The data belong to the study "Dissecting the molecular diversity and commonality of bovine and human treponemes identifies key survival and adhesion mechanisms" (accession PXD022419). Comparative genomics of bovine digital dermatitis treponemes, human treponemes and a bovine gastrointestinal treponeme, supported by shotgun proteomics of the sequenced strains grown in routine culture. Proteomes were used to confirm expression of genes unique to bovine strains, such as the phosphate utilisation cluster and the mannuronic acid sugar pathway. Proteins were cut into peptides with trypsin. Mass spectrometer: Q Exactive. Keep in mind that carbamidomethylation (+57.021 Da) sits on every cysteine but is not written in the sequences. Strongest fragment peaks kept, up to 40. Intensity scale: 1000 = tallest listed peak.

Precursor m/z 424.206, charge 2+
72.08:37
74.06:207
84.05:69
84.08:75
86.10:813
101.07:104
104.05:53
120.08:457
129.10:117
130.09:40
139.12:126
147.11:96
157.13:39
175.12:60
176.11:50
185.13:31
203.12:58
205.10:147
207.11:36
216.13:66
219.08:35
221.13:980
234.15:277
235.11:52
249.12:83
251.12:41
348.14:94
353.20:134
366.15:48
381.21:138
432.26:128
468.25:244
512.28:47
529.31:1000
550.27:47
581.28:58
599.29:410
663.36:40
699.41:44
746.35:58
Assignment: TFMSFSK
Conf.: high
PTMs: none; Matched intensity: 55%; Bond coverage: 6 of 6; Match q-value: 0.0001; Protein match: Membrane protein insertase YidC (yidC, A0A0B7GU02); Position in protein: 242-248; Residues the ladder does not order: none
Labelled peaks: a2 = 221.13; imm(F) = 120.08; y5 = 599.29; y2 = 234.15; y4 = 468.25; a1 = 74.06; y3 = 381.21; y1-H2O = 129.10; y1 = 147.11; internal-FMS-H2O = 348.14; b2 = 249.12; imm(K-NH3) = 84.08; y2-H2O = 216.13; y5-H2O = 581.28; y6 = 746.35; imm(M) = 104.05; internal-SF = 235.11; internal-FMS = 366.15; y1-NH3 = 130.09; internal-SF-CO = 207.11; internal-MS = 219.08